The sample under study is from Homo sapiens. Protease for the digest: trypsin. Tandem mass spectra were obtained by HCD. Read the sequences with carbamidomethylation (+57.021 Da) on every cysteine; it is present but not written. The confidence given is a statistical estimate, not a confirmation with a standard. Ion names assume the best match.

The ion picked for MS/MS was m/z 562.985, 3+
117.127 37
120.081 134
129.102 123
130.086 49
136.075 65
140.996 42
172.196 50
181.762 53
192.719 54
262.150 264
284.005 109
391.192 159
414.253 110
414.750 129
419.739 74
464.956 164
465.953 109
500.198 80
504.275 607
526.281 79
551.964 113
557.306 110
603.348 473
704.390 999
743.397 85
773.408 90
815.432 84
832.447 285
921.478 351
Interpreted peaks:
* 704.390 = y6
* 504.275 = y4
* 603.348 = y5
* 832.447 = y7
* 262.150 = y2
* 391.192 = y3
* 557.306 = parent-NH3 3+
* 419.739 = b7-NH3 2+
Putative peptide: KDKLEQLQTVLESR (90%)
Molecular formula: C72H127N21O25 | Explained intensity: 58% | Cleavages seen: 6 of 13 | Protein's organism: Homo sapiens | Neutral mass: 1685.933 Da | Order taken from the database: K1-L7, S13-R14